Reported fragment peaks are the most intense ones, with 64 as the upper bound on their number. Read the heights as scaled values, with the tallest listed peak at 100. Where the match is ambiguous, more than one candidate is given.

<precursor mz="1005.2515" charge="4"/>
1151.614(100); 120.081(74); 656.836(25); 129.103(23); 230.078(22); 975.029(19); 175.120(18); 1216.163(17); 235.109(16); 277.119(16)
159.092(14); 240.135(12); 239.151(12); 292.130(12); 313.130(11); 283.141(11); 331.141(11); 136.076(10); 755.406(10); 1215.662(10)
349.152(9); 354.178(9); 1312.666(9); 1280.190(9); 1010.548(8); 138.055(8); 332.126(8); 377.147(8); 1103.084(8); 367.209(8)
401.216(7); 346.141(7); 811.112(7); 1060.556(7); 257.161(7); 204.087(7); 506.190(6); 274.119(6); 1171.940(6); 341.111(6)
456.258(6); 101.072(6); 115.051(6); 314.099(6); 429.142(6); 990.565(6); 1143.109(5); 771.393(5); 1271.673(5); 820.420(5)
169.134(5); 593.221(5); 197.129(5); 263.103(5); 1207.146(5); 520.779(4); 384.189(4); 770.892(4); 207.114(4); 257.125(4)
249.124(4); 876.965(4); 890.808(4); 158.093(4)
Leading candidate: GGDFESFVGSWYQQKPGQAPVLVIDASNERPSGIPER [high, 99%]
Elemental formula: C179H269N49O57 | Intensity explained: 81% | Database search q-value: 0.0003 | Observed mass: 4016.977 Da | Order taken from the database: F7-V8, G9-Q14, G17-Q18, P20-V21, I24-D25, A26-N28, P31-I34, P35-E36
Fragment ions: 175.120 is y1; 401.216 is y3; 755.406 is y7; 456.258 is y8++; 520.779 is y9++; 1312.666 is y12; 656.836 is y12++; 770.892 is y14++; 820.420 is y15++; 876.965 is y16++; 975.029 is y18++; 1010.548 is y19++; 1103.084 is y21++; 1151.614 is y22++; 1215.662 is y23++; 1060.556 is y29+++; 115.051 is b2; 230.078 is b3; 377.147 is b4; 506.190 is b5; 593.221 is b6; 158.093 is y1-NH3; 384.189 is y3-NH3; 1143.109 is y22-NH3++; 1207.146 is y23-NH3++; 349.152 is a4; 169.134 is int. PV-CO; 197.129 is int. PV; 207.114 is int. SF-CO; 235.109 is int. SF; 249.124 is int. FE-CO; 257.125 is int. QQ; 257.161 is int. QK; 263.103 is int. DF; 274.119 is int. SW; 277.119 is int. FE; 283.141 is int. PGQ; 292.130 is int. YQ; 313.130 is int. GSW-H2O; 331.141 is int. GSW; 354.178 is int. PGQA; 101.072 is immonium Q; 120.081 is immonium F; 136.076 is immonium Y; 159.092 is immonium W; 771.393 is y14++ iso1; 1216.163 is y23++ iso1

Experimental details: Origin (species): Equus caballus. The enzyme used for digestion was trypsin. Instrument of acquisition: Q Exactive.